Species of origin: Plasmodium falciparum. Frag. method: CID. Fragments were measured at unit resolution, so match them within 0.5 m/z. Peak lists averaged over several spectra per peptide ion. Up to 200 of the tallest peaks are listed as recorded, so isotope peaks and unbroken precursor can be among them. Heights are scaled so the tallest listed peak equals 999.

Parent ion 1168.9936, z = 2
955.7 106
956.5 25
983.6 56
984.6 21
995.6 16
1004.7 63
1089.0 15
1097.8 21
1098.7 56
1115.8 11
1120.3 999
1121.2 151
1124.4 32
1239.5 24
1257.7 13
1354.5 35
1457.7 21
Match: ITDIRS(ph)DNEDDSTSTMESIK
Probability correct: 70%
Not ruled out: IT(ph)DIRSDNEDDSTSTMESIK (confidence 20%)
These differ only in where the modification sits.
Labelled peaks for the first candidate: {"955.7": "y17-H3PO4++", "983.6": "y9", "984.6": "y9 13C", "1004.7": "y17++", "1098.7": "y10", "1120.3": "precursor-H3PO4++", "1124.4": "b9", "1239.5": "b10", "1354.5": "b11"}